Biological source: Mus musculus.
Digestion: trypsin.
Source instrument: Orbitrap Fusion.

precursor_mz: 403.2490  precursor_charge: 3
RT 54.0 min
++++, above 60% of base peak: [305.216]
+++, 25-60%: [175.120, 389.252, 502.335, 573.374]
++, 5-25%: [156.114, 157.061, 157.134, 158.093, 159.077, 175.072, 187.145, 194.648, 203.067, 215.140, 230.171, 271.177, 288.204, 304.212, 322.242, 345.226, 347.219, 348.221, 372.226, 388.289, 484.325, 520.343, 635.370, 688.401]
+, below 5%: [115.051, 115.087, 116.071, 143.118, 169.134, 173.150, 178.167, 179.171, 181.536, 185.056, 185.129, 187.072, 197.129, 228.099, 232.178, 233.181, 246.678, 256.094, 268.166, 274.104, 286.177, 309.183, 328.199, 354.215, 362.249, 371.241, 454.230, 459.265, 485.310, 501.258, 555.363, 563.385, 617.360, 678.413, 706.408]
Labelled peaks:
157.134	internal AL-CO
158.093	y1-NH3+
159.077	internal DA-CO
175.072	internal SD-CO
175.120	y1+
185.056	internal SD-H2O
185.129	internal AL
187.072	internal DA
187.145	internal LT-CO
197.129	internal LT-H2O
203.067	internal SD
215.140	internal LT
256.094	internal SDA-H2O
268.166	internal ALT-H2O
271.177	y2-NH3+
274.104	internal SDA
286.177	internal ALT
288.204	y2+
305.216	cleaved tag
309.183	b3-H2O++
371.241	y3-H2O+
372.226	y3-NH3+
389.252	y3+
484.325	y4-H2O+
485.310	y4-NH3+
502.335	y4+
520.343	b2+
555.363	y5-H2O+
573.374	y5+
617.360	b3-H2O+
635.370	b3+
678.413	a4+
688.401	y6+
706.408	b4+
Match: K[+304.2071]SDALTLR
Reliability: 65%
Other possibilities: [+304.2071]-KSDALTLR, 30%
Species: Mus musculus